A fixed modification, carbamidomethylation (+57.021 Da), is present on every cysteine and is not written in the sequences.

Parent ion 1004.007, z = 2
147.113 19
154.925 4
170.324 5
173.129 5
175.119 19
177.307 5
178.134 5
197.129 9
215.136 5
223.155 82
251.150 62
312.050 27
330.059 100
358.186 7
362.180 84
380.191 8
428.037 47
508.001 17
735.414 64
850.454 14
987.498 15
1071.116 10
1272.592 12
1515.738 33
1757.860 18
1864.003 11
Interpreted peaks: y1 +R (175.119); y6 (735.414); y8 +HD (987.498); b2 +HI (251.150); b3 +E (380.191); b11 (1272.592); b3-H2O (362.180); a2 (223.155)
Plausible peptides:
1) HIEINGENLHDYLGVQR, probability 0.90
Modified residues: none
Elemental formula: C87H135N27O28
Calculated mass: 2005.9970 Da
Explained intensity: 50%
Bond coverage: 5 of 16
Neutral mass: 2005.999 Da
Order taken from the database: H1-I2, I4-L9, H10-D11, Y12-Q16

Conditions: Protein digestion was performed with trypsin.